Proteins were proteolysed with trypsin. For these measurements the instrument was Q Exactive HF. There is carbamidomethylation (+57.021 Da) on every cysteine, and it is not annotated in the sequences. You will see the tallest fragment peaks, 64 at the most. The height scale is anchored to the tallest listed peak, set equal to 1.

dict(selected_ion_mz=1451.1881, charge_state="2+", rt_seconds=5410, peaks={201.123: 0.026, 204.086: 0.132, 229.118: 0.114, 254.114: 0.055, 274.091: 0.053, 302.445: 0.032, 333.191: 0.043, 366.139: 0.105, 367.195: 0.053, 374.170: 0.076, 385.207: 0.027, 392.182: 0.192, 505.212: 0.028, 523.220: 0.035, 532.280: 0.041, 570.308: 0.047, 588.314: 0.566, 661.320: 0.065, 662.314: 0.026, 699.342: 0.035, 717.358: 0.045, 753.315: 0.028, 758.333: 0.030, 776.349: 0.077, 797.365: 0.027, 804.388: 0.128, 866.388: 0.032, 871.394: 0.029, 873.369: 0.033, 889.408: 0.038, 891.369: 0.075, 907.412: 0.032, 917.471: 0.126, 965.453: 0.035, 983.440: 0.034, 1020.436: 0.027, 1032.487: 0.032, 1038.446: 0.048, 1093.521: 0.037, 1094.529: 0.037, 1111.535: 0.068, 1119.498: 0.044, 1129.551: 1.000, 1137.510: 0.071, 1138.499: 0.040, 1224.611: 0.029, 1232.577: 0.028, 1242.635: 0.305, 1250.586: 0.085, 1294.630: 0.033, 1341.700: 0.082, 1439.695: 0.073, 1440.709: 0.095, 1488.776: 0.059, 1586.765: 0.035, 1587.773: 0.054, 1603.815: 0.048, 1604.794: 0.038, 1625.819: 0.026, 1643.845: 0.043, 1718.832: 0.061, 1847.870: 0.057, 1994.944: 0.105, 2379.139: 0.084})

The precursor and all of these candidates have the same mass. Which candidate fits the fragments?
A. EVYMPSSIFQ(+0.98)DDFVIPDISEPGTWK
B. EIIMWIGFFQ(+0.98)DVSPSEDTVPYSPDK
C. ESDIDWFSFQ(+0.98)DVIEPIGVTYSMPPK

A; EVYMPSSIFQ(+0.98)DDFVIPDISEPGTWK. Looking at matched b and y ions, we get 19 for A, 0 for B and 0 for C.

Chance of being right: 0.98
Identified fragments: y2 333.19; y5 588.31; y6 717.36; y7 804.39; y8 917.47; y9 1032.49; y10 1129.55; y11 1242.64; y12 1341.70; y13 1488.78; y14 1603.82; y15 1718.83; y16 1847.87; y17 1994.94; y21 2379.14; b2 229.12; b3 392.18; b4 523.22; b8 907.41; y5-H2O 570.31; y6-H2O 699.34; y10-H2O 1111.54; y11-H2O 1224.61; y14-NH3 1586.77; b3-H2O 374.17; b4-H2O 505.21; b8-H2O 889.41; a2 201.12; internal PSSI 385.21; internal PSSIF 532.28; internal PSSIFQ(+0.98) 661.32; y14-NH3 isotope 1587.77